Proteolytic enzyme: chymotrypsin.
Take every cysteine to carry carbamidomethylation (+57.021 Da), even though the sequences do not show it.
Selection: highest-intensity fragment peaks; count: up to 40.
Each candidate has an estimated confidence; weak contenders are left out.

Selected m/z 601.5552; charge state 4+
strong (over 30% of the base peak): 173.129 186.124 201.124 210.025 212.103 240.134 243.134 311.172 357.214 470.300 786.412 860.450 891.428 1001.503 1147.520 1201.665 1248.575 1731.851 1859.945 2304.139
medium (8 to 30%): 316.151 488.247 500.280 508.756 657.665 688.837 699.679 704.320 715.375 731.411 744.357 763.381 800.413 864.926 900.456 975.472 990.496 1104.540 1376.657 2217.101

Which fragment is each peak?
2304.139: y20+ | 1248.575: y11+ | 1731.851: y15+ | 1859.945: y16+ | 1147.520: y10+ | 786.412: b7+ | 243.134: y2-H2O+ | 860.450: y7+ | 688.837: y12++ | 975.472: y8+ | 731.411: y6+ | 744.357: y13-NH3++ | 2217.101: y19+ | 488.247: y8++ | 316.151: int(SDL) | 763.381: b14-H2O++ | 1376.657: y12+ | 800.413: y14-H2O++

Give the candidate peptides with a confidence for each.
VSDLEKNIQKTGDDEKRADEL
How sure: confident

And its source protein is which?
Nuclear anchorage protein 1 (anc-1, Q9N4M4), residues 3166 to 3186.

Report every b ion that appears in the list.
b7.

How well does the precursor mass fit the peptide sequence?
Calculated m/z: 601.5554; error: -0.3 ppm.